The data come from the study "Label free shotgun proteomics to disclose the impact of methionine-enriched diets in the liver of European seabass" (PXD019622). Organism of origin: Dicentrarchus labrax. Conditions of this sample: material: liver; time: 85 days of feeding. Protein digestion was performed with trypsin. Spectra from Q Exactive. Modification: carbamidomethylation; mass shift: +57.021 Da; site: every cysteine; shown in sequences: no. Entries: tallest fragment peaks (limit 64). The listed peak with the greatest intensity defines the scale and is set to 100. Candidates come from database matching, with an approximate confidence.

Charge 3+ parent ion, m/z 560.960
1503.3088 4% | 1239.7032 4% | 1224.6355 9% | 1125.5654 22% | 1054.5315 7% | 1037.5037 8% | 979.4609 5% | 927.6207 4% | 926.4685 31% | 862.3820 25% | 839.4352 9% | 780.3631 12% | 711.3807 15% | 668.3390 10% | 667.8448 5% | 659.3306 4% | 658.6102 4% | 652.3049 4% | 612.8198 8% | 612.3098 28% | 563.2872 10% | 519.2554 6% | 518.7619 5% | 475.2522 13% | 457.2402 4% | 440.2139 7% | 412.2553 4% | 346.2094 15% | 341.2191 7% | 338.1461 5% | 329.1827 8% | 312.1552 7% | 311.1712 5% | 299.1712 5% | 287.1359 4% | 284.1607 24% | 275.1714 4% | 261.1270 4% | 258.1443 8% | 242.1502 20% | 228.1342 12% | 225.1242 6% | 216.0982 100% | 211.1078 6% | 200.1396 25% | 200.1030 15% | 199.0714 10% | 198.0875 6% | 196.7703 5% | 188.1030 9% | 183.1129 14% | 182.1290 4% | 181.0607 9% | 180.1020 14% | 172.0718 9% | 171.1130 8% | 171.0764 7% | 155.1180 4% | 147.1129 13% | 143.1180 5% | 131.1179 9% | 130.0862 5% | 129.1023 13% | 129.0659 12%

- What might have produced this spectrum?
  TNIQVAQSQVHEAQK
Chance of being right: 0.99
Close rivals: none in contention

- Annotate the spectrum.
  y1 = 147.1129 | y2 = 275.1714 | y3 = 346.2094 | y4 = 475.2522 | y5 = 612.3098 | y6 = 711.3807 | y7 = 839.4352 | y8 = 926.4685 | y9 = 1054.5315 | y10 = 1125.5654 | y10 2+ = 563.2872 | y11 = 1224.6355 | y11 2+ = 612.8198 | b2 = 216.0982 | b3 = 329.1827 | b4 = 457.2402 | b12 2+ = 668.3390 | y1-H2O = 129.1023 | y1-NH3 = 130.0862 | y2-NH3 = 258.1443 | y9-NH3 = 1037.5037 | y9-H2O 2+ = 518.7619 | y9-NH3 2+ = 519.2554 | y12-H2O 2+ = 667.8448 | b2-H2O = 198.0875 | b2-NH3 = 199.0714 | b3-H2O = 311.1712 | b3-NH3 = 312.1552 | b4-NH3 = 440.2139 | b12-H2O 2+ = 659.3306 | a2 = 188.1030 | internal VA-CO = 143.1180 | internal VA = 171.1130 | internal AQ = 200.1030 | internal NI-CO = 200.1396 | internal NI = 228.1342 | internal IQ = 242.1502 | internal AQS = 287.1359 | internal QVA = 299.1712 | internal HEA = 338.1461 | internal IQV = 341.2191 | internal IQVA = 412.2553

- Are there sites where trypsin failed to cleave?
  None were missed.

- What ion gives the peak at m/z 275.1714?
  What appears at m/z 275.1714 is y2, namely the last 2 residues (QK), charge 1+.